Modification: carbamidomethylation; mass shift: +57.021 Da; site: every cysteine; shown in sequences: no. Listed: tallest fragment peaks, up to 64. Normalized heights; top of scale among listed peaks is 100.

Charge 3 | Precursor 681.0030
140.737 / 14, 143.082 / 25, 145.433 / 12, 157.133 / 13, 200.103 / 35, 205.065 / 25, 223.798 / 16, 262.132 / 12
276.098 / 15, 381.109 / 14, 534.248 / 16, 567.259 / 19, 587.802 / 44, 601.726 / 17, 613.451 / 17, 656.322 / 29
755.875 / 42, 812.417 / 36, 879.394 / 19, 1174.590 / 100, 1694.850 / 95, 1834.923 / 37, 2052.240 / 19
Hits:
  AAGM[Oxidation]ALAQHPVVNASCKDGK | 90%
Modifications: oxidation on M4; Chemical formula: C84H141N27O28S2; Monoisotopic mass: 2039.9881 Da; Precursor error: -0.4 ppm; Explained intensity: 73%; Bond coverage: 8 of 19; Neutral mass: 2039.987 Da
Fragment annotation: 879.394 [y8], 1174.590 [y11 +PVV], 587.802 [y11^2+], 656.322 [y12^2+ +H], 755.875 [y14^2+ +AQ], 812.417 [y15^2+ +L], 1694.850 [y16 +A], 143.082 [b2 +AA], 200.103 [b3 +G], 1834.923 [y18-CH4SO], 205.065 [int GM[Oxidation]]

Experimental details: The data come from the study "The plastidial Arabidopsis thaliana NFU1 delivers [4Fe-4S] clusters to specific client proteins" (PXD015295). Sample species: Arabidopsis thaliana. The study examines which chloroplast iron-sulfur proteins receive [4Fe-4S] clusters from the Arabidopsis transfer protein NFU1. Anti-GFP co-immunoprecipitation from 14-day-old Arabidopsis seedlings; LC-MS/MS on a Q Exactive Plus with HCD fragmentation. Sample details: material: seedlings; time: 14 days; extract: anti-GFP co-immunoprecipitate. The digest was prepared with trypsin. The software merged each recognised isotope cluster into one peak at charge 1.